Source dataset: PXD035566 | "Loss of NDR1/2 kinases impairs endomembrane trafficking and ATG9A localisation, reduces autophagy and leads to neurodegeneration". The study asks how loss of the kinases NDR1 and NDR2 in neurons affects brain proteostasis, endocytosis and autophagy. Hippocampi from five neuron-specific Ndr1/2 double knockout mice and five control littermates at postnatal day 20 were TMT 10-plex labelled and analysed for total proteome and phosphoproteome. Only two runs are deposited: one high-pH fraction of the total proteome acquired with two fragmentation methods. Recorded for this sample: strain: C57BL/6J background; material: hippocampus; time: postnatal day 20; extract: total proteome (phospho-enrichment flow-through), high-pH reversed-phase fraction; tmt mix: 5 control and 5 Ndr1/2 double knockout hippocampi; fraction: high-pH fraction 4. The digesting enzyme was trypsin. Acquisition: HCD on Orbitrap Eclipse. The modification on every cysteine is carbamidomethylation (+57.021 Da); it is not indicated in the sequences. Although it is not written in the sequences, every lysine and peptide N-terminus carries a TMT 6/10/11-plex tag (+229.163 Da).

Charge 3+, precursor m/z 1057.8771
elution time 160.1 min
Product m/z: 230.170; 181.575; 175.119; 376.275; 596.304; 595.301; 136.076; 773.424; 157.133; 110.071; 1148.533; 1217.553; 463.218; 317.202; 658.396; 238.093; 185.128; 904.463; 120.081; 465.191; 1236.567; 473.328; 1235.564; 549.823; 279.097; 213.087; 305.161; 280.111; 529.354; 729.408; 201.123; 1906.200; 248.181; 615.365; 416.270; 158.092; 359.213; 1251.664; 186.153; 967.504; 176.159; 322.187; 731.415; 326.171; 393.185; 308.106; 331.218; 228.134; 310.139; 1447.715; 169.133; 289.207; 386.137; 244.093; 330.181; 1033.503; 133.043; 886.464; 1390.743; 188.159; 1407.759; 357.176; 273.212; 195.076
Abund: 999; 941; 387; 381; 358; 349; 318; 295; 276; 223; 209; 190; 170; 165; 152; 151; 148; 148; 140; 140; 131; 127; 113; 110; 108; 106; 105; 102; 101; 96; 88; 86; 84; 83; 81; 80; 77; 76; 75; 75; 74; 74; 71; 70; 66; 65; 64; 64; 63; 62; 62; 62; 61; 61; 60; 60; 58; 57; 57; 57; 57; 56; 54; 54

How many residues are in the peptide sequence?
The peptide has 27 residues.

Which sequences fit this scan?
SVLEDMEDSVLAVM(ox)PPDIAAEAQALRR (99%)

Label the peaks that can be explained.
230.170 [intact tag] | 175.119 [y1] | 773.424 [b5] | 1148.533 [b8] | 1217.553 [b9-H2O] | 317.202 [b1] | 658.396 [b4] | 904.463 [b6] | 1236.567 [b9 M+1] | 1235.564 [b9] | 549.823 [y10++] | 529.354 [b3] | 416.270 [b2] | 158.092 [y1-NH3] | 326.171 [int PDI] | 331.218 [y2] | 310.139 [int PPD] | 1447.715 [b11] | 289.207 [a1] | 1033.503 [b7] | 1390.743 [y13-NH3] | 1407.759 [y13]

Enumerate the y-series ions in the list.
y1, y2, y10 and y13.

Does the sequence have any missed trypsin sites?
The count is 1, after R26.